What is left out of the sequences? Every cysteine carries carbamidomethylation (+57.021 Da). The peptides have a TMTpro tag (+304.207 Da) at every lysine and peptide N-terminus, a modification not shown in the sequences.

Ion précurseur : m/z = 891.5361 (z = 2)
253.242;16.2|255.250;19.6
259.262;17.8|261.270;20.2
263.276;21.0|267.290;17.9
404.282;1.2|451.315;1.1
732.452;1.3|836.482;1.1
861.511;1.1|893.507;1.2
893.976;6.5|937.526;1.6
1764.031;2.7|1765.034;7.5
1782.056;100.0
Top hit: VLNTLTQQEK 0.90
PTMs: only the fixed ones; Elemental formula: C66[13C]14H138N16[15N]4O24; Calculated monoisotopic mass: 1781.0544 Da; Error: +1.8 ppm; Share of listed intensity explained: 45%; Bond coverage: 5 of 9; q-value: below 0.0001; Observed mass: 1781.058 Da; Residues whose order the peaks leave open: L2-T4, Q7-E9
Matched peaks: 404.282 (b1); 451.315 (y1); 732.452 (b4); 836.482 (y4); 937.526 (y5); 1782.056 (prec)

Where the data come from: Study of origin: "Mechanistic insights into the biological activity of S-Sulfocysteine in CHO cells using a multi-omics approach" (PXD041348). Sample from Cricetulus griseus. Recorded for this sample: run type: fraction series; strain: CHO-K1 GS; material: cells; extract: tryptic peptides, high pH reversed-phase fraction; fraction: fraction 3. For digestion, trypsin was used. The measurements were made on timsTOF Pro.